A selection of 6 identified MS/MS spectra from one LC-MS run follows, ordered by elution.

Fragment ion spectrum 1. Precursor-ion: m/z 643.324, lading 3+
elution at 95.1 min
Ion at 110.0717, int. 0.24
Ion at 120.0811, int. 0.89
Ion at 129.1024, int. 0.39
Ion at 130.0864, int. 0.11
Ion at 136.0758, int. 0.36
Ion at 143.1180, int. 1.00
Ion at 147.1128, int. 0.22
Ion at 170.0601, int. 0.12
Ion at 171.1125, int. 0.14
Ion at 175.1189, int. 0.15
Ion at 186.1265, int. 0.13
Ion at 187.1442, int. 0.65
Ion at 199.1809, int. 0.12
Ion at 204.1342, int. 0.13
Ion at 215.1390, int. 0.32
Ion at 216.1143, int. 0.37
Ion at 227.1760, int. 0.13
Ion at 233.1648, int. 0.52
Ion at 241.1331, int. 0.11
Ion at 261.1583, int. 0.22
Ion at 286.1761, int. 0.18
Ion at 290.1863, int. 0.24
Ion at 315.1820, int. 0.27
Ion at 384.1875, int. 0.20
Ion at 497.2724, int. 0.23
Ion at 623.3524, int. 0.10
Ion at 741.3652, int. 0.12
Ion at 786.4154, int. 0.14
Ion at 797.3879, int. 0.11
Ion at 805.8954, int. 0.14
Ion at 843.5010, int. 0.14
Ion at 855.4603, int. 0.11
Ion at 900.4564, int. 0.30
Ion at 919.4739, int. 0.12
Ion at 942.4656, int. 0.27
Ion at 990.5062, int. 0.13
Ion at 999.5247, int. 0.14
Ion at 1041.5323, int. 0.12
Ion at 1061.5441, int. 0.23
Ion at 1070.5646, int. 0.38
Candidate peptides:
* LFEDDFVAAATEDEVKK selected as M+1 (85%)
Molecular formula: C86H131N19O31
Backbone bonds with an ion: 5 of 16
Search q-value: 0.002
Protein's organism: Tenebrio molitor
Measured neutral mass: 1926.950 Da (M+1 peak)
Order taken from the database: L1-F2, E3-V7, A10-K16
Interpreted peaks:
Ion at 110.0717, int. 0.24 <?>
Ion at 120.0811, int. 0.89 <immonium F>
Ion at 129.1024, int. 0.39 <y1-H2O>
Ion at 130.0864, int. 0.11 <y1-NH3>
Ion at 136.0758, int. 0.36 <?>
Ion at 143.1180, int. 1.00 <?>
Ion at 147.1128, int. 0.22 <y1>
Ion at 170.0601, int. 0.12 <?>
Ion at 171.1125, int. 0.14 <?>
Ion at 175.1189, int. 0.15 <?>
Ion at 186.1265, int. 0.13 <?>
Ion at 187.1442, int. 0.65 <?>
Ion at 199.1809, int. 0.12 <?>
Ion at 204.1342, int. 0.13 <?>
Ion at 215.1390, int. 0.32 <?>
Ion at 216.1143, int. 0.37 <?>
Ion at 227.1760, int. 0.13 <?>
Ion at 233.1648, int. 0.52 <a2>
Ion at 241.1331, int. 0.11 <?>
Ion at 261.1583, int. 0.22 <b2>
Ion at 286.1761, int. 0.18 <?>
Ion at 290.1863, int. 0.24 <?>
Ion at 315.1820, int. 0.27 <?>
Ion at 384.1875, int. 0.20 <?>
Ion at 497.2724, int. 0.23 <?>
Ion at 623.3524, int. 0.10 <?>
Ion at 741.3652, int. 0.12 <?>
Ion at 786.4154, int. 0.14 <?>
Ion at 797.3879, int. 0.11 <?>
Ion at 805.8954, int. 0.14 <?>
Ion at 843.5010, int. 0.14 <?>
Ion at 855.4603, int. 0.11 <?>
Ion at 900.4564, int. 0.30 <?>
Ion at 919.4739, int. 0.12 <y8>
Ion at 942.4656, int. 0.27 <?>
Ion at 990.5062, int. 0.13 <y9>
Ion at 999.5247, int. 0.14 <?>
Ion at 1041.5323, int. 0.12 <?>
Ion at 1061.5441, int. 0.23 <y10>
Ion at 1070.5646, int. 0.38 <?>

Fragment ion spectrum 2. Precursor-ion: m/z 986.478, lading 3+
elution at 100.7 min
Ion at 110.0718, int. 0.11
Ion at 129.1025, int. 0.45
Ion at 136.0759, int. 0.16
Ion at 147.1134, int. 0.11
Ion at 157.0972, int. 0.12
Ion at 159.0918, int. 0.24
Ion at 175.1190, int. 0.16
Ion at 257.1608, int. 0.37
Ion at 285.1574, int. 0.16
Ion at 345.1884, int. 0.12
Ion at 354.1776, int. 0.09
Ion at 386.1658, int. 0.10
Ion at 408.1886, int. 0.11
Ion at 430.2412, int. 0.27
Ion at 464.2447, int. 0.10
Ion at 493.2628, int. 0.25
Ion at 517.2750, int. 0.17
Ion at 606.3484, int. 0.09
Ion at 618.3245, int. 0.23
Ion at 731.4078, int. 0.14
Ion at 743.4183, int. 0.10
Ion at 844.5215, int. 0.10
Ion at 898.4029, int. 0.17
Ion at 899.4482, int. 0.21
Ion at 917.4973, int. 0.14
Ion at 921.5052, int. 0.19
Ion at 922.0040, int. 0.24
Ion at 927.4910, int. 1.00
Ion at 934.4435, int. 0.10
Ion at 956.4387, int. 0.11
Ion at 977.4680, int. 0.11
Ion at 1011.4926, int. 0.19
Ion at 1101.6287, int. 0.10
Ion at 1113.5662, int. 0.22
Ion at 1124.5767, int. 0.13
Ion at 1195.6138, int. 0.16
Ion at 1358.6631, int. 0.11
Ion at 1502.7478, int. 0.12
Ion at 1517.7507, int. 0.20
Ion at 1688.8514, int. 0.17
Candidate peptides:
* GVNDVEFHIIAYGGENQWPSHITTGSK selected as M+1 (85%)
* GVNDVEFHIIAYGGEN[+0.9840]QWPSHITTGSK (10%)
A deamidated peptide is hard to tell from a heavier isotope of the unmodified one.
Molecular formula: C132H194N36O42
Backbone bonds with an ion: 12 of 26
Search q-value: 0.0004
Protein's organism: Tenebrio molitor
Measured neutral mass: 2956.412 Da (M+1 peak)
Order taken from the database: G1-V2, N3-D4, V5-H8, G13-Q17, P19-H21, T23-S26
Interpreted peaks, assuming the first:
Ion at 110.0718, int. 0.11 <immonium H>
Ion at 129.1025, int. 0.45 <a2>
Ion at 136.0759, int. 0.16 <immonium Y>
Ion at 147.1134, int. 0.11 <y1>
Ion at 157.0972, int. 0.12 <b2>
Ion at 159.0918, int. 0.24 <immonium W>
Ion at 175.1190, int. 0.16 <?>
Ion at 257.1608, int. 0.37 <?>
Ion at 285.1574, int. 0.16 <?>
Ion at 345.1884, int. 0.12 <?>
Ion at 354.1776, int. 0.09 <?>
Ion at 386.1658, int. 0.10 <b4>
Ion at 408.1886, int. 0.11 <?>
Ion at 430.2412, int. 0.27 <?>
Ion at 464.2447, int. 0.10 <y9^2>
Ion at 493.2628, int. 0.25 <y5>
Ion at 517.2750, int. 0.17 <?>
Ion at 606.3484, int. 0.09 <y6>
Ion at 618.3245, int. 0.23 <?>
Ion at 731.4078, int. 0.14 <?>
Ion at 743.4183, int. 0.10 <?>
Ion at 844.5215, int. 0.10 <?>
Ion at 898.4029, int. 0.17 <b8>
Ion at 899.4482, int. 0.21 <?>
Ion at 917.4973, int. 0.14 <?>
Ion at 921.5052, int. 0.19 <?>
Ion at 922.0040, int. 0.24 <?>
Ion at 927.4910, int. 1.00 <y9>
Ion at 934.4435, int. 0.10 <?>
Ion at 956.4387, int. 0.11 <?>
Ion at 977.4680, int. 0.11 <?>
Ion at 1011.4926, int. 0.19 <b9>
Ion at 1101.6287, int. 0.10 <?>
Ion at 1113.5662, int. 0.22 <y10>
Ion at 1124.5767, int. 0.13 <b10>
Ion at 1195.6138, int. 0.16 <b11>
Ion at 1358.6631, int. 0.11 <b12>
Ion at 1502.7478, int. 0.12 <?>
Ion at 1517.7507, int. 0.20 <?>
Ion at 1688.8514, int. 0.17 <?>

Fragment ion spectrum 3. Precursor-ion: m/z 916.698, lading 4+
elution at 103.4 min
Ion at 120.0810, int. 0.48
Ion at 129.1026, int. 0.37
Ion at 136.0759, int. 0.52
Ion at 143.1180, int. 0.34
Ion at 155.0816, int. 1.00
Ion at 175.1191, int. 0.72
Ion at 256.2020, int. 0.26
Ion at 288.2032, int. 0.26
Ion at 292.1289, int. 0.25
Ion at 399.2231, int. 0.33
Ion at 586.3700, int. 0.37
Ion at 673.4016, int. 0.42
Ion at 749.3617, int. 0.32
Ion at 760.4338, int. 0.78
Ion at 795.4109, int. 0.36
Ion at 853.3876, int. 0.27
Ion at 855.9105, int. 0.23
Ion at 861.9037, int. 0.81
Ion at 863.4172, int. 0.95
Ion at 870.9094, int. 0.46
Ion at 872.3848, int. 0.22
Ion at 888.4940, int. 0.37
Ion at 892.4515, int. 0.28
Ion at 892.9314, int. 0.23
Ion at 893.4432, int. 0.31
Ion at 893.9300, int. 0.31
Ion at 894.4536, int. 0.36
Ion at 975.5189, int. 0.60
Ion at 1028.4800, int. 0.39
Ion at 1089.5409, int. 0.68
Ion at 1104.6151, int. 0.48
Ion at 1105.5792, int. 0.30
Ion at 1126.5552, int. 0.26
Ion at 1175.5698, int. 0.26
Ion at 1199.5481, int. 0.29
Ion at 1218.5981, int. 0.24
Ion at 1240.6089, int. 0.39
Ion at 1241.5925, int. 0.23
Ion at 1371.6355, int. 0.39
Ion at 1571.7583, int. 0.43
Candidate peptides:
* AASVSDHGFGVGGGLQGLSLGNGYGANDQSQSSGQIIR selected as M+2 (85%)
Molecular formula: C153H241N49O56
Backbone bonds with an ion: 13 of 37
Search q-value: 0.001
Protein's organism: Tenebrio molitor
Measured neutral mass: 3662.763 Da (M+2 peak)
Order taken from the database: A1-F9, G10-V11, Q16-G17, L18-N27, D28-Q29, G34-I36
Interpreted peaks:
Ion at 120.0810, int. 0.48 <immonium F>
Ion at 129.1026, int. 0.37 <?>
Ion at 136.0759, int. 0.52 <immonium Y>
Ion at 143.1180, int. 0.34 <?>
Ion at 155.0816, int. 1.00 <?>
Ion at 175.1191, int. 0.72 <y1>
Ion at 256.2020, int. 0.26 <?>
Ion at 288.2032, int. 0.26 <y2>
Ion at 292.1289, int. 0.25 <internal-YGA>
Ion at 399.2231, int. 0.33 <?>
Ion at 586.3700, int. 0.37 <y5>
Ion at 673.4016, int. 0.42 <y6>
Ion at 749.3617, int. 0.32 <b17^2>
Ion at 760.4338, int. 0.78 <y7>
Ion at 795.4109, int. 0.36 <?>
Ion at 853.3876, int. 0.27 <?>
Ion at 855.9105, int. 0.23 <?>
Ion at 861.9037, int. 0.81 <?>
Ion at 863.4172, int. 0.95 <?>
Ion at 870.9094, int. 0.46 <?>
Ion at 872.3848, int. 0.22 <b9>
Ion at 888.4940, int. 0.37 <y8>
Ion at 892.4515, int. 0.28 <?>
Ion at 892.9314, int. 0.23 <?>
Ion at 893.4432, int. 0.31 <?>
Ion at 893.9300, int. 0.31 <?>
Ion at 894.4536, int. 0.36 <?>
Ion at 975.5189, int. 0.60 <y9>
Ion at 1028.4800, int. 0.39 <b11>
Ion at 1089.5409, int. 0.68 <?>
Ion at 1104.6151, int. 0.48 <?>
Ion at 1105.5792, int. 0.30 <?>
Ion at 1126.5552, int. 0.26 <?>
Ion at 1175.5698, int. 0.26 <y23^2>
Ion at 1199.5481, int. 0.29 <b14>
Ion at 1218.5981, int. 0.24 <y11>
Ion at 1240.6089, int. 0.39 <?>
Ion at 1241.5925, int. 0.23 <?>
Ion at 1371.6355, int. 0.39 <?>
Ion at 1571.7583, int. 0.43 <?>

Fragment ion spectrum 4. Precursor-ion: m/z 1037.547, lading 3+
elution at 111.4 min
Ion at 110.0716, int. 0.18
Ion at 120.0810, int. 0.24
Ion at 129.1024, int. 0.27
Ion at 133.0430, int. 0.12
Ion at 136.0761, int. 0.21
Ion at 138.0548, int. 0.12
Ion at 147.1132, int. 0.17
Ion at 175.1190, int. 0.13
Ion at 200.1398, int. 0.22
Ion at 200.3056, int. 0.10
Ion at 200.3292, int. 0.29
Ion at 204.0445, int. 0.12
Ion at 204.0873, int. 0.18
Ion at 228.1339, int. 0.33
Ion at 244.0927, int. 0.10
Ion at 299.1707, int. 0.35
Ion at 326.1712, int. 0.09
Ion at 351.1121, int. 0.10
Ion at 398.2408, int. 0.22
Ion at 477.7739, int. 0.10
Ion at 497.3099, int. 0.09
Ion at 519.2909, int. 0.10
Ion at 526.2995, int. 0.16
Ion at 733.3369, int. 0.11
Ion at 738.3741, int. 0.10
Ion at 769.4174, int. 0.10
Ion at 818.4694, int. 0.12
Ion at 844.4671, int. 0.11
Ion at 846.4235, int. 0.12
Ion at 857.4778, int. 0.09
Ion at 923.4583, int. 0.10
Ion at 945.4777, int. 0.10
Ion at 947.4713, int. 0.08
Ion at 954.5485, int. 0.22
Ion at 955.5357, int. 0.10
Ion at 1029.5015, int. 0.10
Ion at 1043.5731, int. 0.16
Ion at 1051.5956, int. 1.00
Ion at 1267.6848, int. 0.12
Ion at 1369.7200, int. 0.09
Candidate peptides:
* NIAVVSGQPAKFEC[+57.0215]IVQSEPPPNILWSK selected as M+2 (90%)
Molecular formula: C141H222N36O41S
Backbone bonds with an ion: 10 of 27
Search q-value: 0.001
Protein's organism: Tenebrio molitor
Measured neutral mass: 3109.619 Da (M+2 peak)
Order taken from the database: N1-I2, S6-Q8, P9-Q17, S18-E19, P22-S27
Interpreted peaks:
Ion at 110.0716, int. 0.18 <?>
Ion at 120.0810, int. 0.24 <immonium F>
Ion at 129.1024, int. 0.27 <y1-H2O>
Ion at 133.0430, int. 0.12 <immonium C(cam)>
Ion at 136.0761, int. 0.21 <?>
Ion at 138.0548, int. 0.12 <?>
Ion at 147.1132, int. 0.17 <y1>
Ion at 175.1190, int. 0.13 <?>
Ion at 200.1398, int. 0.22 <a2>
Ion at 200.3056, int. 0.10 <?>
Ion at 200.3292, int. 0.29 <?>
Ion at 204.0445, int. 0.12 <?>
Ion at 204.0873, int. 0.18 <?>
Ion at 228.1339, int. 0.33 <b2>
Ion at 244.0927, int. 0.10 <?>
Ion at 299.1707, int. 0.35 <b3>
Ion at 326.1712, int. 0.09 <?>
Ion at 351.1121, int. 0.10 <?>
Ion at 398.2408, int. 0.22 <b4>
Ion at 477.7739, int. 0.10 <y8^2>
Ion at 497.3099, int. 0.09 <b5>
Ion at 519.2909, int. 0.10 <internal-PPPNI>
Ion at 526.2995, int. 0.16 <y9^2>
Ion at 733.3369, int. 0.11 <internal-PAKFEC[+57.0215]>
Ion at 738.3741, int. 0.10 <?>
Ion at 769.4174, int. 0.10 <b8>
Ion at 818.4694, int. 0.12 <?>
Ion at 844.4671, int. 0.11 <?>
Ion at 846.4235, int. 0.12 <?>
Ion at 857.4778, int. 0.09 <y7>
Ion at 923.4583, int. 0.10 <?>
Ion at 945.4777, int. 0.10 <?>
Ion at 947.4713, int. 0.08 <?>
Ion at 954.5485, int. 0.22 <y8>
Ion at 955.5357, int. 0.10 <?>
Ion at 1029.5015, int. 0.10 <b19^2>
Ion at 1043.5731, int. 0.16 <?>
Ion at 1051.5956, int. 1.00 <y9>
Ion at 1267.6848, int. 0.12 <y11>
Ion at 1369.7200, int. 0.09 <?>

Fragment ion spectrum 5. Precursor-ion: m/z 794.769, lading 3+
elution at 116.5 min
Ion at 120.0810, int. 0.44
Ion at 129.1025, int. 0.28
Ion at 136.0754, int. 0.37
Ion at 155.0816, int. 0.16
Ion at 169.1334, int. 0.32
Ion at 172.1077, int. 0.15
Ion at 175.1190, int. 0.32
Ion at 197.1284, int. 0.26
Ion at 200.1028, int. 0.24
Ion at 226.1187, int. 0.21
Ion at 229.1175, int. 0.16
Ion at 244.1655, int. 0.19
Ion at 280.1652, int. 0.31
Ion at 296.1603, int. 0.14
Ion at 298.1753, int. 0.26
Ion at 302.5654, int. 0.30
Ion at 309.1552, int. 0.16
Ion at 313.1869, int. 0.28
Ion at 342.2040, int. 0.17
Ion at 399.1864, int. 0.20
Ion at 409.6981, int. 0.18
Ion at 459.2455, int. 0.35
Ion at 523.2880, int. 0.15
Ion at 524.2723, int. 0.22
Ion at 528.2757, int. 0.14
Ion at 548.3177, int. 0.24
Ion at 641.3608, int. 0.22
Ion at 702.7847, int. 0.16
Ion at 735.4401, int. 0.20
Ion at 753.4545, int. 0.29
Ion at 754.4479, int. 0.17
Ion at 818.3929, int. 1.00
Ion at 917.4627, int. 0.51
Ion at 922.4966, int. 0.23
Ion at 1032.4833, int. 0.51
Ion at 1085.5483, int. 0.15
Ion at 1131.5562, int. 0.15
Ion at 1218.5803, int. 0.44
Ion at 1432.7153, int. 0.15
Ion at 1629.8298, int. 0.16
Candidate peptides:
* QALLDLVPVTISVDVPFDFHR selected as M+1 (99%)
Molecular formula: C111H173N27O31
Backbone bonds with an ion: 11 of 20
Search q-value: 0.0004
Protein's organism: Tenebrio molitor
Measured neutral mass: 2381.285 Da (M+1 peak)
Order taken from the database: Q1-A2, L4-V7, P8-V9, T10-I11, P16-D18, F19-H20
Interpreted peaks:
Ion at 120.0810, int. 0.44 <immonium F>
Ion at 129.1025, int. 0.28 <?>
Ion at 136.0754, int. 0.37 <?>
Ion at 155.0816, int. 0.16 <?>
Ion at 169.1334, int. 0.32 <internal-VP-CO>
Ion at 172.1077, int. 0.15 <a2>
Ion at 175.1190, int. 0.32 <y1>
Ion at 197.1284, int. 0.26 <internal-VP>
Ion at 200.1028, int. 0.24 <b2>
Ion at 226.1187, int. 0.21 <?>
Ion at 229.1175, int. 0.16 <internal-LD>
Ion at 244.1655, int. 0.19 <?>
Ion at 280.1652, int. 0.31 <internal-PVT-H2O>
Ion at 296.1603, int. 0.14 <b3-NH3>
Ion at 298.1753, int. 0.26 <internal-PVT>
Ion at 302.5654, int. 0.30 <?>
Ion at 309.1552, int. 0.16 <?>
Ion at 313.1869, int. 0.28 <b3>
Ion at 342.2040, int. 0.17 <internal-LLD>
Ion at 399.1864, int. 0.20 <?>
Ion at 409.6981, int. 0.18 <y6^2>
Ion at 459.2455, int. 0.35 <y3>
Ion at 523.2880, int. 0.15 <b5-H2O>
Ion at 524.2723, int. 0.22 <b5-NH3>
Ion at 528.2757, int. 0.14 <?>
Ion at 548.3177, int. 0.24 <?>
Ion at 641.3608, int. 0.22 <?>
Ion at 702.7847, int. 0.16 <?>
Ion at 735.4401, int. 0.20 <b7-H2O>
Ion at 753.4545, int. 0.29 <b7>
Ion at 754.4479, int. 0.17 <?>
Ion at 818.3929, int. 1.00 <y6>
Ion at 917.4627, int. 0.51 <y7>
Ion at 922.4966, int. 0.23 <?>
Ion at 1032.4833, int. 0.51 <y8>
Ion at 1085.5483, int. 0.15 <?>
Ion at 1131.5562, int. 0.15 <y9>
Ion at 1218.5803, int. 0.44 <y10>
Ion at 1432.7153, int. 0.15 <y12>
Ion at 1629.8298, int. 0.16 <?>

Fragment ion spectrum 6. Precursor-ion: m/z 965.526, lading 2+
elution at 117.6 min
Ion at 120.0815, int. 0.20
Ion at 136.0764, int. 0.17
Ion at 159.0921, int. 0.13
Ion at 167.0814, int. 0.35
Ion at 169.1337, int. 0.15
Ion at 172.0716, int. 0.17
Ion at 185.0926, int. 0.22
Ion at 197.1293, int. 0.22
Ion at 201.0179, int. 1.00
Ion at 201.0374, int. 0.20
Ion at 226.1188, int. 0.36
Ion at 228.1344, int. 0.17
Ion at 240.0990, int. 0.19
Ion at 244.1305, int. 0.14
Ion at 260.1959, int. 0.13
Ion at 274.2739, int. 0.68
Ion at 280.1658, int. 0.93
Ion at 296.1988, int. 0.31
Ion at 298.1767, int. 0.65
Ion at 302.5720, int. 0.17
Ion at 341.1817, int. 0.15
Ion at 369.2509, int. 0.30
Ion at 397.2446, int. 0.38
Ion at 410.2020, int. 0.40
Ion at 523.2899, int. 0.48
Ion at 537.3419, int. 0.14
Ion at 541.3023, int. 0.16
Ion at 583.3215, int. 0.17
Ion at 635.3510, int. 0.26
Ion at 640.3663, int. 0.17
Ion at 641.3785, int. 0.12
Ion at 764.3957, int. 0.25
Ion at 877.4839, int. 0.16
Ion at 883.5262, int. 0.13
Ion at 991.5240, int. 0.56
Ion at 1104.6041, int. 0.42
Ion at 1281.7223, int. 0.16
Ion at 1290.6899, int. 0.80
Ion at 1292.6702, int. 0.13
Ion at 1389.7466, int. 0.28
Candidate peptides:
* [+43.0058]-SLPSLVWLNLENNFIK (90%)
Molecular formula: C90H140N22O25
Backbone bonds with an ion: 10 of 15
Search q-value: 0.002
Protein's organism: Tenebrio molitor
Measured neutral mass: 1929.037 Da
Order taken from the database: S1-L2, S4-L5, N12-F14, I15-K16
Interpreted peaks:
Ion at 120.0815, int. 0.20 <immonium F>
Ion at 136.0764, int. 0.17 <?>
Ion at 159.0921, int. 0.13 <immonium W>
Ion at 167.0814, int. 0.35 <internal-PS-H2O>
Ion at 169.1337, int. 0.15 <?>
Ion at 172.0716, int. 0.17 <?>
Ion at 185.0926, int. 0.22 <internal-PS>
Ion at 197.1293, int. 0.22 <?>
Ion at 201.0179, int. 1.00 <?>
Ion at 201.0374, int. 0.20 <?>
Ion at 226.1188, int. 0.36 <b2-H2O>
Ion at 228.1344, int. 0.17 <internal-LN>
Ion at 240.0990, int. 0.19 <?>
Ion at 244.1305, int. 0.14 <b2>
Ion at 260.1959, int. 0.13 <y2>
Ion at 274.2739, int. 0.68 <?>
Ion at 280.1658, int. 0.93 <internal-LPS-H2O>
Ion at 296.1988, int. 0.31 <?>
Ion at 298.1767, int. 0.65 <internal-LPS>
Ion at 302.5720, int. 0.17 <?>
Ion at 341.1817, int. 0.15 <b3>
Ion at 369.2509, int. 0.30 <?>
Ion at 397.2446, int. 0.38 <internal-PSLV>
Ion at 410.2020, int. 0.40 <b4-H2O>
Ion at 523.2899, int. 0.48 <b5-H2O>
Ion at 537.3419, int. 0.14 <?>
Ion at 541.3023, int. 0.16 <b5>
Ion at 583.3215, int. 0.17 <internal-PSLVW>
Ion at 635.3510, int. 0.26 <y5>
Ion at 640.3663, int. 0.17 <b6>
Ion at 641.3785, int. 0.12 <?>
Ion at 764.3957, int. 0.25 <y6>
Ion at 877.4839, int. 0.16 <y7>
Ion at 883.5262, int. 0.13 <?>
Ion at 991.5240, int. 0.56 <y8>
Ion at 1104.6041, int. 0.42 <y9>
Ion at 1281.7223, int. 0.16 <?>
Ion at 1290.6899, int. 0.80 <y10>
Ion at 1292.6702, int. 0.13 <?>
Ion at 1389.7466, int. 0.28 <y11>

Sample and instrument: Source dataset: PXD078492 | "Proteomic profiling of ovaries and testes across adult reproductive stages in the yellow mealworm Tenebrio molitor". The analysed material came from Tenebrio molitor. Digestion was done with trypsin. The spectra come from Q Exactive HF, and fragmentation was by HCD.